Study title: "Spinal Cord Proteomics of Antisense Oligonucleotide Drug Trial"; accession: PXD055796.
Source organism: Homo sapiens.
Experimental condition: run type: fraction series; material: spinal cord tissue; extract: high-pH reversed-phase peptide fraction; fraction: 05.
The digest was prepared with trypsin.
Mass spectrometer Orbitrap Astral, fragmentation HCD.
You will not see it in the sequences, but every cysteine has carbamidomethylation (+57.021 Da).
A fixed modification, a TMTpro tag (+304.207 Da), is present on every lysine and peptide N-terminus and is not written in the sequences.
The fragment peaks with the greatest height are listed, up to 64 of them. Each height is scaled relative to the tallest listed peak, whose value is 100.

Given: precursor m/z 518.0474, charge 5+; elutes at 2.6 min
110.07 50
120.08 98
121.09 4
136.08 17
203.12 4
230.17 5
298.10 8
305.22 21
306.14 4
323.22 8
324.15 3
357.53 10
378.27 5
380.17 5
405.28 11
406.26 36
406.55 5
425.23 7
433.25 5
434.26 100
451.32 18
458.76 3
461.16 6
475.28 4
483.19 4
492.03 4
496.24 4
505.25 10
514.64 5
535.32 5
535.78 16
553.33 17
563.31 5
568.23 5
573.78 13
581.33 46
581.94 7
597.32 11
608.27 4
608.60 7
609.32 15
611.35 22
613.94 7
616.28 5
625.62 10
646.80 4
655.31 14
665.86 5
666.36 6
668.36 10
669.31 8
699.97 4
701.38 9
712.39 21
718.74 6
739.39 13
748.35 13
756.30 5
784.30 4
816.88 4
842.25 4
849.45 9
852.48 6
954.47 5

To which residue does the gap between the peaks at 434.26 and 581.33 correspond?
The gap comes to 147.07. The residue that fits is phenylalanine (F), residue mass 147.07.

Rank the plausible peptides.
EFMNQHWYHCHTCK
P(correct): 99%

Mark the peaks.
m/z 451.32: y1
m/z 611.35: y2
m/z 712.39: y3
m/z 849.45: y4
m/z 425.23: y4²⁺
m/z 505.25: y5²⁺
m/z 573.78: y6²⁺
m/z 655.31: y7²⁺
m/z 748.35: y8²⁺
m/z 816.88: y9²⁺
m/z 669.31: y12³⁺
m/z 434.26: b1
m/z 581.33: b2
m/z 954.47: b5
m/z 625.62: b11³⁺
m/z 496.24: y5-H2O²⁺
m/z 646.80: y7-NH3²⁺
m/z 563.31: b2-H2O
m/z 406.26: a1
m/z 553.33: a2
m/z 514.64: precursor-NH3⁵⁺
m/z 298.10: int HC
m/z 324.15: int HW
m/z 380.17: int NQH
m/z 461.16: int YHC
m/z 110.07: Imm-H
m/z 120.08: Imm-F
m/z 136.08: Imm-Y
m/z 305.22: tag ion
m/z 121.09: Imm-F M+1